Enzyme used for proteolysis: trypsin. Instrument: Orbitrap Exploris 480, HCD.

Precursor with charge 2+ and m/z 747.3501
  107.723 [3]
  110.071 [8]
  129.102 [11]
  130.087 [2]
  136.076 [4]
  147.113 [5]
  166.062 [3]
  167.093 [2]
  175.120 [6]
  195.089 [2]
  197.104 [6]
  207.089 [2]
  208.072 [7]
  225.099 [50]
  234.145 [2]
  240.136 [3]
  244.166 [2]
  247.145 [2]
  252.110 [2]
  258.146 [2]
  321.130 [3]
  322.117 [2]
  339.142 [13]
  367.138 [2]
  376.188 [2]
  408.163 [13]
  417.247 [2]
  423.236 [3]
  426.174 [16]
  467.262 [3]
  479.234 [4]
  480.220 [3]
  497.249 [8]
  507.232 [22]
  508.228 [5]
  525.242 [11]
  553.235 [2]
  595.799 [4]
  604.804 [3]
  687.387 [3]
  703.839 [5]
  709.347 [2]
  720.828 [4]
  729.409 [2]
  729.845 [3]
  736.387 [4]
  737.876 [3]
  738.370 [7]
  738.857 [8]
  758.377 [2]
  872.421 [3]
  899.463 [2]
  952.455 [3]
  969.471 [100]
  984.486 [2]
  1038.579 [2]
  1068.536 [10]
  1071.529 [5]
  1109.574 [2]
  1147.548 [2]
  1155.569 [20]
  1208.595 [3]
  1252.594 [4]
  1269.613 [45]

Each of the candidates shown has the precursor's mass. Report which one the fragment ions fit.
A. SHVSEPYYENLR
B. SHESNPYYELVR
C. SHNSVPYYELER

Candidate C. Number of matched b and y ions: 4 for A, 5 for B and 13 for C.

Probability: 90%
Assigned peaks: 110.071 [imm. H], 136.076 [imm. Y], 175.120 [y1], 197.104 [a2], 207.089 [b2-18], 225.099 [b2], 252.110 [int. HN], 321.130 [b3-18], 322.117 [b3-17], 339.142 [b3], 408.163 [b4-18], 417.247 [y3], 426.174 [b4], 497.249 [a5], 507.232 [b5-18], 525.242 [b5], 703.839 [y11^2], 709.347 [y5], 872.421 [y6], 969.471 [y7], 1068.536 [y8], 1155.569 [y9], 1252.594 [y10-17], 1269.613 [y10]